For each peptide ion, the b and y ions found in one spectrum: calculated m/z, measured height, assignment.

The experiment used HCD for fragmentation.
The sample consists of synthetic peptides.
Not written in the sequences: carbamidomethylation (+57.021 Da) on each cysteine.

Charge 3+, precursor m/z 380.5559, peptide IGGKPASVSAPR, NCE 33
171.113 / 7 <b2>
175.119 / 9 <y1>
228.134 / 1 <b3>
272.172 / 16 <y2>
343.209 / 8 <y3>
356.229 / 2 <b4>
392.719 / 12 <y8^2>
430.241 / 54 <y4>
456.767 / 2 <y9^2>
513.788 / 7 <y11^2>
529.309 / 12 <y5>
611.351 / 8 <b7>
616.341 / 21 <y6>
687.378 / 15 <y7>
784.431 / 100 <y8>

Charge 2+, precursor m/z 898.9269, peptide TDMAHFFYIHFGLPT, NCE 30
120.066 / 1 <y1>
217.082 / 8 <b2>
217.118 / 100 <y2>
330.202 / 4 <y3>
348.122 / 10 <b3>
419.159 / 4 <b4>
507.213 / 1 <b8^2>
534.292 / 3 <y5>
556.218 / 23 <b5>
632.284 / 45 <b10^2>
671.351 / 12 <y6>
689.851 / 8 <y11^2>
703.287 / 21 <b6>
705.819 / 16 <b11^2>
734.329 / 83 <b12^2>
784.435 / 2 <y7>
790.871 / 26 <b13^2>
839.398 / 1 <b14^2>
848.403 / 1 <y14^2>
850.355 / 12 <b7>
947.499 / 3 <y8>
1013.419 / 22 <b8>
1094.567 / 6 <y9>
1126.503 / 32 <b9>
1241.635 / 7 <y10>
1263.562 / 8 <b10>
1378.694 / 4 <y11>
1410.630 / 3 <b11>
1467.651 / 6 <b12>
1580.735 / 8 <b13>

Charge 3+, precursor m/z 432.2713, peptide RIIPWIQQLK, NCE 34
147.113 / 21 <y1>
240.668 / 2 <b4^2>
260.197 / 14 <y2>
270.192 / 16 <b2>
315.203 / 3 <y5^2>
383.277 / 100 <b3>
388.255 / 7 <y3>
480.329 / 6 <b4>
516.314 / 22 <y4>
629.398 / 33 <y5>
666.409 / 45 <b5>
815.477 / 7 <y6>

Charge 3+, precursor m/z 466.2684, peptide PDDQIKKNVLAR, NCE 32
175.119 / 59 <y1>
213.087 / 17 <b2>
246.156 / 12 <y2>
328.114 / 19 <b3>
350.727 / 12 <y6^2>
359.240 / 36 <y3>
413.227 / 5 <b7^2>
414.774 / 15 <y7^2>
456.173 / 39 <b4>
458.309 / 28 <y4>
470.248 / 3 <b8^2>
471.316 / 10 <y8^2>
519.783 / 5 <b9^2>
535.346 / 10 <y9^2>
569.257 / 7 <b5>
572.352 / 93 <y5>
592.859 / 40 <y10^2>
650.373 / 100 <y11^2>
697.352 / 3 <b6>
700.446 / 79 <y6>
828.541 / 54 <y7>
941.625 / 15 <y8>
1038.558 / 5 <b9>